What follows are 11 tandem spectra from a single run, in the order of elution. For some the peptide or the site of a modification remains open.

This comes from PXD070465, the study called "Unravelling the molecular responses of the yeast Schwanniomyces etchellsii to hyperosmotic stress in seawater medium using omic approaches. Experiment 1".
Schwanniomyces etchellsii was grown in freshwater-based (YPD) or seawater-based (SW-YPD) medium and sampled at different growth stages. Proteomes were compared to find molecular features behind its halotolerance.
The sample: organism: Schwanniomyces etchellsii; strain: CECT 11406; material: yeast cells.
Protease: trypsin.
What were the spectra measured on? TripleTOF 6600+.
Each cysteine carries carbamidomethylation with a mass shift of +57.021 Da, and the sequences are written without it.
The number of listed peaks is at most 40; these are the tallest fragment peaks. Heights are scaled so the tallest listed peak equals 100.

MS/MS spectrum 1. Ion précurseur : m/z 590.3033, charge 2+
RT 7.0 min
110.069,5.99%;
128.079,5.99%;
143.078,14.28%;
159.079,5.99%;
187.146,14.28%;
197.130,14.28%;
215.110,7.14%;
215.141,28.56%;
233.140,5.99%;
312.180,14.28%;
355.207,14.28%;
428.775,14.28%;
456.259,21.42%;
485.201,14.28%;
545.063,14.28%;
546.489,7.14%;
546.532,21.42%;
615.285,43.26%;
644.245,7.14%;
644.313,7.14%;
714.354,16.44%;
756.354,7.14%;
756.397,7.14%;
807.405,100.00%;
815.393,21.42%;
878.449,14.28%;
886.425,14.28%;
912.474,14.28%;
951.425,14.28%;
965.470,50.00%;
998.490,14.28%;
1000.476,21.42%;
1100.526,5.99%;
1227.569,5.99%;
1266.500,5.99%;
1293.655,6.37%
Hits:
1. LTSAPATGGNYK [fairly high, 90%]
Bonds covered: 4 of 11
Fragment assignments:
110.069,5.99% (unassigned);
128.079,5.99% (unassigned);
143.078,14.28% (unassigned);
159.079,5.99% (unassigned);
187.146,14.28% (a_2);
197.130,14.28% (b_2-18);
215.110,7.14% (unassigned);
215.141,28.56% (b_2);
233.140,5.99% (unassigned);
312.180,14.28% (unassigned);
355.207,14.28% (b_4-18);
428.775,14.28% (unassigned);
456.259,21.42% (unassigned);
485.201,14.28% (unassigned);
545.063,14.28% (unassigned);
546.489,7.14% (unassigned);
546.532,21.42% (unassigned);
615.285,43.26% (unassigned);
644.245,7.14% (unassigned);
644.313,7.14% (unassigned);
714.354,16.44% (unassigned);
756.354,7.14% (unassigned);
756.397,7.14% (b_9);
807.405,100.00% (y_8);
815.393,21.42% (unassigned);
878.449,14.28% (y_9);
886.425,14.28% (unassigned);
912.474,14.28% (unassigned);
951.425,14.28% (unassigned);
965.470,50.00% (y_10);
998.490,14.28% (unassigned);
1000.476,21.42% (unassigned);
1100.526,5.99% (unassigned);
1227.569,5.99% (unassigned);
1266.500,5.99% (unassigned);
1293.655,6.37% (unassigned)

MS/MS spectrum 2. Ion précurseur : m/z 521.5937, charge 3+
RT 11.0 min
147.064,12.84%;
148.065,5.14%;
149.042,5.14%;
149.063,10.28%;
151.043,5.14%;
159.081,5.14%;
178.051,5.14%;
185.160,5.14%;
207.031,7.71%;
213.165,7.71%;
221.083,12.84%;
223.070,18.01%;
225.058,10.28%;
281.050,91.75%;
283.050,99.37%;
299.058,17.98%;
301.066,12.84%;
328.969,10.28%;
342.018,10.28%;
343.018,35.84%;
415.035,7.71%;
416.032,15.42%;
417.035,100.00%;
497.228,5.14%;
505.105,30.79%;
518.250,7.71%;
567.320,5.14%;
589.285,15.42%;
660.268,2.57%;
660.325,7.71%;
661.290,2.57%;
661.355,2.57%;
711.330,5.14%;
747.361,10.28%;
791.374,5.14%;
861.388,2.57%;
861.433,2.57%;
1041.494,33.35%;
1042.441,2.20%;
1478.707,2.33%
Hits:
1. VIDTTTANSAADVER [fairly high, 90%]
Bonds covered: 4 of 14
Fragment assignments:
147.064,12.84% (unassigned);
148.065,5.14% (unassigned);
149.042,5.14% (unassigned);
149.063,10.28% (unassigned);
151.043,5.14% (unassigned);
159.081,5.14% (unassigned);
178.051,5.14% (unassigned);
185.160,5.14% (unassigned);
207.031,7.71% (unassigned);
213.165,7.71% (unassigned);
221.083,12.84% (unassigned);
223.070,18.01% (unassigned);
225.058,10.28% (unassigned);
281.050,91.75% (unassigned);
283.050,99.37% (unassigned);
299.058,17.98% (unassigned);
301.066,12.84% (unassigned);
328.969,10.28% (unassigned);
342.018,10.28% (unassigned);
343.018,35.84% (unassigned);
415.035,7.71% (unassigned);
416.032,15.42% (unassigned);
417.035,100.00% (unassigned);
497.228,5.14% (unassigned);
505.105,30.79% (unassigned);
518.250,7.71% (y_4);
567.320,5.14% (unassigned);
589.285,15.42% (y_5);
660.268,2.57% (unassigned);
660.325,7.71% (y_6);
661.290,2.57% (unassigned);
661.355,2.57% (unassigned);
711.330,5.14% (unassigned);
747.361,10.28% (y_7);
791.374,5.14% (unassigned);
861.388,2.57% (unassigned);
861.433,2.57% (unassigned);
1041.494,33.35% (unassigned);
1042.441,2.20% (unassigned);
1478.707,2.33% (unassigned)

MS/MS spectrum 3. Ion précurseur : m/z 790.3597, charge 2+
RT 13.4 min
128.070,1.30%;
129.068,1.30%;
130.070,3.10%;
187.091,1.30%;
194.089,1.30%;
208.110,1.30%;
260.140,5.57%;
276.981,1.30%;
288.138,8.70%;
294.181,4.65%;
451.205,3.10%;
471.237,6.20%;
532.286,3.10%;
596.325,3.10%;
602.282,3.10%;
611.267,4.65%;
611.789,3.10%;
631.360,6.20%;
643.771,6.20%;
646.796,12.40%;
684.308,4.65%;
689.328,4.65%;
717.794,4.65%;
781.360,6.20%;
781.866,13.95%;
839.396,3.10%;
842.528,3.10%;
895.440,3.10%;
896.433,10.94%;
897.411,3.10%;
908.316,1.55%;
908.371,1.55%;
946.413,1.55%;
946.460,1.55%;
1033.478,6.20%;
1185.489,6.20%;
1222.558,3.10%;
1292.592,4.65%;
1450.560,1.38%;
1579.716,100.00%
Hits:
1. TWAGMHGYSGHTFK [high, 99%]
Bonds covered: 8 of 13
Fragment assignments:
128.070,1.30% (unassigned);
129.068,1.30% (unassigned);
130.070,3.10% (unassigned);
187.091,1.30% (unassigned);
194.089,1.30% (unassigned);
208.110,1.30% (unassigned);
260.140,5.57% (a_2);
276.981,1.30% (unassigned);
288.138,8.70% (b_2);
294.181,4.65% (y_2);
451.205,3.10% (unassigned);
471.237,6.20% (unassigned);
532.286,3.10% (y_4);
596.325,3.10% (unassigned);
602.282,3.10% (y_11-18^2);
611.267,4.65% (y_11^2);
611.789,3.10% (unassigned);
631.360,6.20% (unassigned);
643.771,6.20% (b_12^2);
646.796,12.40% (y_12^2);
684.308,4.65% (unassigned);
689.328,4.65% (unassigned);
717.794,4.65% (unassigned);
781.360,6.20% (precursor-18^2);
781.866,13.95% (unassigned);
839.396,3.10% (y_7);
842.528,3.10% (unassigned);
895.440,3.10% (unassigned);
896.433,10.94% (y_8);
897.411,3.10% (unassigned);
908.316,1.55% (unassigned);
908.371,1.55% (unassigned);
946.413,1.55% (unassigned);
946.460,1.55% (unassigned);
1033.478,6.20% (y_9);
1185.489,6.20% (b_11);
1222.558,3.10% (unassigned);
1292.592,4.65% (y_12);
1450.560,1.38% (unassigned);
1579.716,100.00% (precursor)

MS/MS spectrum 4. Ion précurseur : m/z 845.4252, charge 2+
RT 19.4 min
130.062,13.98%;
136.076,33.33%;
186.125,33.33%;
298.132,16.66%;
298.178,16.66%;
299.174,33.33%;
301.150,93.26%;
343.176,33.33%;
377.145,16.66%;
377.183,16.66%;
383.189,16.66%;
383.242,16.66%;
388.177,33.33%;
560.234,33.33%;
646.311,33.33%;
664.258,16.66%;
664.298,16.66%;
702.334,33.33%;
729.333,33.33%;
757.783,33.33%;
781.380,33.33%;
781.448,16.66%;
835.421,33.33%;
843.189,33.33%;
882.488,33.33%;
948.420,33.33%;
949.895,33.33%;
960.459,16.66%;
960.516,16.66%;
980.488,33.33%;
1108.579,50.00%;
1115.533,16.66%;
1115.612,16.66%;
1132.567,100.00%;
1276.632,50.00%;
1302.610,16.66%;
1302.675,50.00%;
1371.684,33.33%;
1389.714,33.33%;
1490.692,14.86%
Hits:
1. LNAEEYANKVGISPAN [fairly high, 90%]
Bonds covered: 4 of 15
Fragment assignments:
130.062,13.98% (unassigned);
136.076,33.33% (immonium Y);
186.125,33.33% (unassigned);
298.132,16.66% (unassigned);
298.178,16.66% (int. ISP);
299.174,33.33% (b_3);
301.150,93.26% (y_3);
343.176,33.33% (unassigned);
377.145,16.66% (unassigned);
377.183,16.66% (unassigned);
383.189,16.66% (unassigned);
383.242,16.66% (unassigned);
388.177,33.33% (y_4);
560.234,33.33% (unassigned);
646.311,33.33% (unassigned);
664.258,16.66% (unassigned);
664.298,16.66% (unassigned);
702.334,33.33% (unassigned);
729.333,33.33% (unassigned);
757.783,33.33% (unassigned);
781.380,33.33% (unassigned);
781.448,16.66% (unassigned);
835.421,33.33% (unassigned);
843.189,33.33% (unassigned);
882.488,33.33% (unassigned);
948.420,33.33% (unassigned);
949.895,33.33% (unassigned);
960.459,16.66% (unassigned);
960.516,16.66% (unassigned);
980.488,33.33% (unassigned);
1108.579,50.00% (unassigned);
1115.533,16.66% (b_10-17);
1115.612,16.66% (unassigned);
1132.567,100.00% (b_10);
1276.632,50.00% (unassigned);
1302.610,16.66% (unassigned);
1302.675,50.00% (b_12);
1371.684,33.33% (b_13-18);
1389.714,33.33% (b_13);
1490.692,14.86% (unassigned)

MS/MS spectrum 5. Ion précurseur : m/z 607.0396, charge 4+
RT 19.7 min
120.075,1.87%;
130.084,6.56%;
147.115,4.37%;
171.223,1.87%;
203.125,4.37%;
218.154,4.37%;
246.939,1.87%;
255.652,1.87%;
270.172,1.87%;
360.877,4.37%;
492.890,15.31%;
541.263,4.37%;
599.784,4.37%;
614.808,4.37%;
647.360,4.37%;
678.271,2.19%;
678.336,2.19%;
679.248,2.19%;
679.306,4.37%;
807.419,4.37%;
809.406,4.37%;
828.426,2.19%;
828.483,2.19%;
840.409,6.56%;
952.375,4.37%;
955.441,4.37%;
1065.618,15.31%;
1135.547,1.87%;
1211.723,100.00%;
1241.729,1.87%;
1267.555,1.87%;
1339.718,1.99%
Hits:
1. LQHGDKCEIFEIDGSGEYTVK [fairly high, 90%]
Bonds covered: 7 of 20
Fragment assignments:
120.075,1.87% (unassigned);
130.084,6.56% (y_1-17);
147.115,4.37% (y_1);
171.223,1.87% (unassigned);
203.125,4.37% (unassigned);
218.154,4.37% (unassigned);
246.939,1.87% (unassigned);
255.652,1.87% (y_4^2);
270.172,1.87% (unassigned);
360.877,4.37% (unassigned);
492.890,15.31% (unassigned);
541.263,4.37% (b_9^2);
599.784,4.37% (unassigned);
614.808,4.37% (b_10^2);
647.360,4.37% (unassigned);
678.271,2.19% (unassigned);
678.336,2.19% (y_6-18);
679.248,2.19% (unassigned);
679.306,4.37% (b_11^2);
807.419,4.37% (unassigned);
809.406,4.37% (unassigned);
828.426,2.19% (unassigned);
828.483,2.19% (unassigned);
840.409,6.56% (y_8);
952.375,4.37% (unassigned);
955.441,4.37% (y_9);
1065.618,15.31% (unassigned);
1135.547,1.87% (unassigned);
1211.723,100.00% (unassigned);
1241.729,1.87% (unassigned);
1267.555,1.87% (unassigned);
1339.718,1.99% (unassigned)

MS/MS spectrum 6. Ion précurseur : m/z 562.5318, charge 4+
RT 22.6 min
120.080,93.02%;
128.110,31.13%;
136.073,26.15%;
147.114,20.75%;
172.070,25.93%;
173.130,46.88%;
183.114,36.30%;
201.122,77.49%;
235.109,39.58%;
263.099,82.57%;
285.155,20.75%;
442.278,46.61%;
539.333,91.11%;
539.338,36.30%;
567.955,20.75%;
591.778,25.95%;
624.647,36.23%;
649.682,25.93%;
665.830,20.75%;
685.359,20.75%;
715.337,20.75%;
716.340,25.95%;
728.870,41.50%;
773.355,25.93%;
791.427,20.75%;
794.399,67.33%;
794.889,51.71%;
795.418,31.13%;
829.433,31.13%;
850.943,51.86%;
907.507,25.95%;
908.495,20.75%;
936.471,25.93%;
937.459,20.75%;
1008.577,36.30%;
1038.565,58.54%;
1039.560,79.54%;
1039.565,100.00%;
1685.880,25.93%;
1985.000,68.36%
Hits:
1. FDLGNLMSLHGEGASEEKGKK [fairly high, 90%]
Bonds covered: 7 of 20
Fragment assignments:
120.080,93.02% (immonium F);
128.110,31.13% (unassigned);
136.073,26.15% (unassigned);
147.114,20.75% (y_1);
172.070,25.93% (unassigned);
173.130,46.88% (unassigned);
183.114,36.30% (unassigned);
201.122,77.49% (unassigned);
235.109,39.58% (a_2);
263.099,82.57% (b_2);
285.155,20.75% (int. LGN);
442.278,46.61% (unassigned);
539.333,91.11% (unassigned);
539.338,36.30% (unassigned);
567.955,20.75% (unassigned);
591.778,25.95% (unassigned);
624.647,36.23% (y_18^3);
649.682,25.93% (unassigned);
665.830,20.75% (unassigned);
685.359,20.75% (y_13^2);
715.337,20.75% (unassigned);
716.340,25.95% (unassigned);
728.870,41.50% (y_14^2);
773.355,25.93% (b_7-18);
791.427,20.75% (unassigned);
794.399,67.33% (y_15^2);
794.889,51.71% (unassigned);
795.418,31.13% (unassigned);
829.433,31.13% (unassigned);
850.943,51.86% (y_16^2);
907.507,25.95% (unassigned);
908.495,20.75% (unassigned);
936.471,25.93% (y_18^2);
937.459,20.75% (unassigned);
1008.577,36.30% (unassigned);
1038.565,58.54% (unassigned);
1039.560,79.54% (unassigned);
1039.565,100.00% (unassigned);
1685.880,25.93% (unassigned);
1985.000,68.36% (y_19)

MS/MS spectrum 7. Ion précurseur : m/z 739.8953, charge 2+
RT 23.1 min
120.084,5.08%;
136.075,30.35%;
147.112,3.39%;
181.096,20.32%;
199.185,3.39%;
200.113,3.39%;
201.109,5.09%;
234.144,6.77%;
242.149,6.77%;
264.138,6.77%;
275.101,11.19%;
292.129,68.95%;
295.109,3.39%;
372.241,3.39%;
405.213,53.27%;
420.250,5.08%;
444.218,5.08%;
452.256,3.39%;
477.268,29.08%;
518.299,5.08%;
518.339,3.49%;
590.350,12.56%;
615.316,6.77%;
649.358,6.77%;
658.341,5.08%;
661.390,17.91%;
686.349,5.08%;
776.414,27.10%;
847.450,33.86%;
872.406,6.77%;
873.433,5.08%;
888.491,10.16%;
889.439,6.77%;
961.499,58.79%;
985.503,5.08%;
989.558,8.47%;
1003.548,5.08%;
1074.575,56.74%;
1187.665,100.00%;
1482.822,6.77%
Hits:
1. YQLLNADAIGSVSK [high, 99%]
Bonds covered: 11 of 13
Fragment assignments:
120.084,5.08% (unassigned);
136.075,30.35% (immonium Y);
147.112,3.39% (y_1);
181.096,20.32% (unassigned);
199.185,3.39% (unassigned);
200.113,3.39% (unassigned);
201.109,5.09% (unassigned);
234.144,6.77% (y_2);
242.149,6.77% (int. QL);
264.138,6.77% (a_2);
275.101,11.19% (b_2-17);
292.129,68.95% (b_2);
295.109,3.39% (unassigned);
372.241,3.39% (unassigned);
405.213,53.27% (b_3);
420.250,5.08% (y_4);
444.218,5.08% (unassigned);
452.256,3.39% (unassigned);
477.268,29.08% (y_5);
518.299,5.08% (b_4);
518.339,3.49% (unassigned);
590.350,12.56% (y_6);
615.316,6.77% (b_5-17);
649.358,6.77% (y_13-18^2);
658.341,5.08% (unassigned);
661.390,17.91% (y_7);
686.349,5.08% (b_6-17);
776.414,27.10% (y_8);
847.450,33.86% (y_9);
872.406,6.77% (b_8-17);
873.433,5.08% (unassigned);
888.491,10.16% (unassigned);
889.439,6.77% (b_8);
961.499,58.79% (y_10);
985.503,5.08% (b_9-17);
989.558,8.47% (unassigned);
1003.548,5.08% (unassigned);
1074.575,56.74% (y_11);
1187.665,100.00% (y_12);
1482.822,6.77% (unassigned)

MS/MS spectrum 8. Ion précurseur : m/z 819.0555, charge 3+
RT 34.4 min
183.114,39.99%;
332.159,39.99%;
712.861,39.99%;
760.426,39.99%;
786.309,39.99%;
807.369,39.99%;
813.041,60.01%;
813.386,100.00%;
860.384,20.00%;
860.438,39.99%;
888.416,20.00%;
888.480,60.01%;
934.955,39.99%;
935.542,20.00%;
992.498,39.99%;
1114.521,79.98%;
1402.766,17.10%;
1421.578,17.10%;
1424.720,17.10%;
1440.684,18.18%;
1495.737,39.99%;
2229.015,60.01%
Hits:
1. QVDEDMELANMYKQTEELLR [fairly high, 90%]
Bonds covered: 7 of 19
Fragment assignments:
183.114,39.99% (unassigned);
332.159,39.99% (unassigned);
712.861,39.99% (y_11^2);
760.426,39.99% (y_6);
786.309,39.99% (unassigned);
807.369,39.99% (unassigned);
813.041,60.01% (precursor-18^3);
813.386,100.00% (precursor-17^3);
860.384,20.00% (unassigned);
860.438,39.99% (y_14-18^2);
888.416,20.00% (unassigned);
888.480,60.01% (y_7);
934.955,39.99% (y_15^2);
935.542,20.00% (unassigned);
992.498,39.99% (y_16^2);
1114.521,79.98% (y_18^2);
1402.766,17.10% (unassigned);
1421.578,17.10% (b_12-18);
1424.720,17.10% (y_11);
1440.684,18.18% (unassigned);
1495.737,39.99% (y_12);
2229.015,60.01% (unassigned)

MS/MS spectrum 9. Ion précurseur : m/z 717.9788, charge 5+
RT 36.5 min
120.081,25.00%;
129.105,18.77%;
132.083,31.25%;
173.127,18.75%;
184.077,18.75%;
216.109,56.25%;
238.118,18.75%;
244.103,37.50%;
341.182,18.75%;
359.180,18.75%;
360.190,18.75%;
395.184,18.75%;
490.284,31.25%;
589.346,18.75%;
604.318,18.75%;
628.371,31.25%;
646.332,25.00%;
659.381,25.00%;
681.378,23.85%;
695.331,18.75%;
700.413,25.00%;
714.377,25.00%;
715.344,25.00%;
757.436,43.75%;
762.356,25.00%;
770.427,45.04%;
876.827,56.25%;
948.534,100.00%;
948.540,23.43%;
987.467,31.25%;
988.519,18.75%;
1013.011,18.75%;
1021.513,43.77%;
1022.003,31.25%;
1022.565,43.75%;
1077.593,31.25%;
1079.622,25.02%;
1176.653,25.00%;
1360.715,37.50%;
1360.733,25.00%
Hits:
1. KAEVSLAALTAYEHIASGNDLAPSVEPYVVELTK [fairly high, 90%]
Bonds covered: 9 of 33
Fragment assignments:
120.081,25.00% (unassigned);
129.105,18.77% (unassigned);
132.083,31.25% (unassigned);
173.127,18.75% (unassigned);
184.077,18.75% (unassigned);
216.109,56.25% (unassigned);
238.118,18.75% (unassigned);
244.103,37.50% (unassigned);
341.182,18.75% (unassigned);
359.180,18.75% (unassigned);
360.190,18.75% (int. PYV);
395.184,18.75% (unassigned);
490.284,31.25% (y_4);
589.346,18.75% (y_5);
604.318,18.75% (unassigned);
628.371,31.25% (b_6);
646.332,25.00% (unassigned);
659.381,25.00% (unassigned);
681.378,23.85% (unassigned);
695.331,18.75% (unassigned);
700.413,25.00% (unassigned);
714.377,25.00% (precursor-18^5);
715.344,25.00% (unassigned);
757.436,43.75% (unassigned);
762.356,25.00% (unassigned);
770.427,45.04% (b_8);
876.827,56.25% (unassigned);
948.534,100.00% (unassigned);
948.540,23.43% (y_8);
987.467,31.25% (unassigned);
988.519,18.75% (unassigned);
1013.011,18.75% (b_20-17^2);
1021.513,43.77% (b_20^2);
1022.003,31.25% (unassigned);
1022.565,43.75% (unassigned);
1077.593,31.25% (y_9);
1079.622,25.02% (unassigned);
1176.653,25.00% (y_10);
1360.715,37.50% (unassigned);
1360.733,25.00% (y_12)

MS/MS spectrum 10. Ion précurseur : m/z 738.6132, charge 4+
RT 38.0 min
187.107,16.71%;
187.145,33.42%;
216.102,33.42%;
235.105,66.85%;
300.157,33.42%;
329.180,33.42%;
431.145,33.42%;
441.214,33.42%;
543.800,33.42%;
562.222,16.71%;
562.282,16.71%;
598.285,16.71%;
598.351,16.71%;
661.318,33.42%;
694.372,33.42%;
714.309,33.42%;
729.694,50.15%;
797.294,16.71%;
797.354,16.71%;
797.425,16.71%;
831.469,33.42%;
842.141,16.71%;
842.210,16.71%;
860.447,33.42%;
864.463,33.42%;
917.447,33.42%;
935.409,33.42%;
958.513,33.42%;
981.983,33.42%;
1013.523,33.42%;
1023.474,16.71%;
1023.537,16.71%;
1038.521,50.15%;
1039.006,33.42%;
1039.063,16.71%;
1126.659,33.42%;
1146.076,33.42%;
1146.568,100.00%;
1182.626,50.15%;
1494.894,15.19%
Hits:
1. DFDALVSQLEDPSFFKELHGDEALTK [low, 60%]
Fragment assignments:
187.107,16.71% (unassigned);
187.145,33.42% (unassigned);
216.102,33.42% (unassigned);
235.105,66.85% (a_2);
300.157,33.42% (int. DAL);
329.180,33.42% (unassigned);
431.145,33.42% (unassigned);
441.214,33.42% (unassigned);
543.800,33.42% (unassigned);
562.222,16.71% (unassigned);
562.282,16.71% (unassigned);
598.285,16.71% (unassigned);
598.351,16.71% (unassigned);
661.318,33.42% (b_6);
694.372,33.42% (y_12^2);
714.309,33.42% (unassigned);
729.694,50.15% (unassigned);
797.294,16.71% (unassigned);
797.354,16.71% (unassigned);
797.425,16.71% (unassigned);
831.469,33.42% (unassigned);
842.141,16.71% (unassigned);
842.210,16.71% (unassigned);
860.447,33.42% (unassigned);
864.463,33.42% (unassigned);
917.447,33.42% (y_16^2);
935.409,33.42% (unassigned);
958.513,33.42% (unassigned);
981.983,33.42% (y_17^2);
1013.523,33.42% (unassigned);
1023.474,16.71% (unassigned);
1023.537,16.71% (unassigned);
1038.521,50.15% (y_18^2);
1039.006,33.42% (unassigned);
1039.063,16.71% (unassigned);
1126.659,33.42% (unassigned);
1146.076,33.42% (y_20^2);
1146.568,100.00% (unassigned);
1182.626,50.15% (unassigned);
1494.894,15.19% (unassigned)

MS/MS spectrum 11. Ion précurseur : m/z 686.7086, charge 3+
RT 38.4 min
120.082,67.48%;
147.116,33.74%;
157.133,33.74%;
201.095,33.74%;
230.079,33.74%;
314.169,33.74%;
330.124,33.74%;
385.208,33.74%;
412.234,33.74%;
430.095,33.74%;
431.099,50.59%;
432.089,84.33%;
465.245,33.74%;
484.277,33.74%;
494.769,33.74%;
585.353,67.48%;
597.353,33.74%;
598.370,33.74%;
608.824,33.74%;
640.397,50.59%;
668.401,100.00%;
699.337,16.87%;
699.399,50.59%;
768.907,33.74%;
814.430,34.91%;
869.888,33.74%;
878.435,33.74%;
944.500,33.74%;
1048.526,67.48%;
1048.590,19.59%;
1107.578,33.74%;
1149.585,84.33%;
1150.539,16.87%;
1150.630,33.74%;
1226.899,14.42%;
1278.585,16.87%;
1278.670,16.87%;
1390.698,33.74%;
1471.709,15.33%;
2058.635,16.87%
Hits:
1. LAELAVALQTSFDNPLDIK [fairly high, 90%]
Bonds covered: 8 of 18
Fragment assignments:
120.082,67.48% (immonium F);
147.116,33.74% (unassigned);
157.133,33.74% (a_2);
201.095,33.74% (unassigned);
230.079,33.74% (unassigned);
314.169,33.74% (b_3);
330.124,33.74% (unassigned);
385.208,33.74% (int. AELA);
412.234,33.74% (unassigned);
430.095,33.74% (unassigned);
431.099,50.59% (unassigned);
432.089,84.33% (unassigned);
465.245,33.74% (unassigned);
484.277,33.74% (unassigned);
494.769,33.74% (unassigned);
585.353,67.48% (y_5);
597.353,33.74% (b_6);
598.370,33.74% (unassigned);
608.824,33.74% (unassigned);
640.397,50.59% (a_7);
668.401,100.00% (b_7);
699.337,16.87% (unassigned);
699.399,50.59% (y_6);
768.907,33.74% (unassigned);
814.430,34.91% (y_7);
869.888,33.74% (unassigned);
878.435,33.74% (unassigned);
944.500,33.74% (unassigned);
1048.526,67.48% (y_9);
1048.590,19.59% (unassigned);
1107.578,33.74% (unassigned);
1149.585,84.33% (y_10);
1150.539,16.87% (unassigned);
1150.630,33.74% (unassigned);
1226.899,14.42% (unassigned);
1278.585,16.87% (unassigned);
1278.670,16.87% (unassigned);
1390.698,33.74% (y_12);
1471.709,15.33% (unassigned);
2058.635,16.87% (unassigned)